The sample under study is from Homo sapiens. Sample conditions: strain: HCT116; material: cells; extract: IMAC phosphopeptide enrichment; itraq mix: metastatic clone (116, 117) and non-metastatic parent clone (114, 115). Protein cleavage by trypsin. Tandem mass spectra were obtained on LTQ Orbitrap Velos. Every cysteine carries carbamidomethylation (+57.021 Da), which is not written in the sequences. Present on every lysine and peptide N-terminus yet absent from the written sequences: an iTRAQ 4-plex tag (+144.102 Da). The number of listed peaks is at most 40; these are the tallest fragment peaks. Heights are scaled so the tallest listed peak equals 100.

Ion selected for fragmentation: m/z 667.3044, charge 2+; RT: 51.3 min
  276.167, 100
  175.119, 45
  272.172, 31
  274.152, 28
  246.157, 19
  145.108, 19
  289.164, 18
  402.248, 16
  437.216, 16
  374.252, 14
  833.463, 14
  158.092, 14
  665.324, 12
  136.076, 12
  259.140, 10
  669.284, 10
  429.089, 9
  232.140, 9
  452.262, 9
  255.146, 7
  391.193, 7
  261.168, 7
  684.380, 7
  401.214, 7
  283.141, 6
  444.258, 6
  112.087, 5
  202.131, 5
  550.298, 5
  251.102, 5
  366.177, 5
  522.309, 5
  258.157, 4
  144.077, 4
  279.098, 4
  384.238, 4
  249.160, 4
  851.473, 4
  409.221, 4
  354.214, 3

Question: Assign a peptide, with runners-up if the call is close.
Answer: EYLDYDDTR (prob. 99%)

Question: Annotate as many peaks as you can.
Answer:
m/z 175.119: y1
m/z 276.167: y2
m/z 391.193: y3
m/z 669.284: y5
m/z 274.152: b1
m/z 437.216: b2
m/z 550.298: b3
m/z 665.324: b4
m/z 158.092: y1-17
m/z 258.157: y2-18
m/z 259.140: y2-17
m/z 246.157: a1
m/z 409.221: a2
m/z 522.309: a3
m/z 251.102: internal-DY-28
m/z 279.098: internal-DY
m/z 112.087: imm R-17
m/z 136.076: imm Y
m/z 145.108: whole tag

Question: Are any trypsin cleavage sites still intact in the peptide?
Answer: Count: 0.

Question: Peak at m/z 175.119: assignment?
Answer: The signal at m/z 175.119 is annotated y1: the last residue (R), charge 1+.

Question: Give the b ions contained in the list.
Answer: b1, b2, b3 and b4.

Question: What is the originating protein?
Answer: Nucleolar complex protein 4 homolog (NOC4L, Q9BVI4), residues 173 to 181.